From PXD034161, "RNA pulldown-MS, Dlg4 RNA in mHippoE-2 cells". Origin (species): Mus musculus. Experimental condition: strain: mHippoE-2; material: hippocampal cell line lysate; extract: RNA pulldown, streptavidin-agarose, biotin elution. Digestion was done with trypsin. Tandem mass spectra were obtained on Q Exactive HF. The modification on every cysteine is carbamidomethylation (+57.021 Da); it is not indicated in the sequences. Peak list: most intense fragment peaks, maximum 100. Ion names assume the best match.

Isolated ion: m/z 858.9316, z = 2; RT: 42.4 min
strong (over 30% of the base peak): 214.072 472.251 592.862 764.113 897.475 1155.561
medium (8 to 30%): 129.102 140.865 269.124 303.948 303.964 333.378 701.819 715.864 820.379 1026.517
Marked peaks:
m/z 897.475: y8
m/z 472.251: y4
m/z 1155.561: y10
m/z 1026.517: y9
m/z 269.124: b4-H2O
m/z 820.379: b8
m/z 715.864: y12 2+
Peptide: GASAFKEEPQTVPEAR
Certainty: good
PTMs: none
Calculated mass: 1715.8479 Da
Stretches of unproven order: G1-A4, F5-K6, P9-V12, P13-R16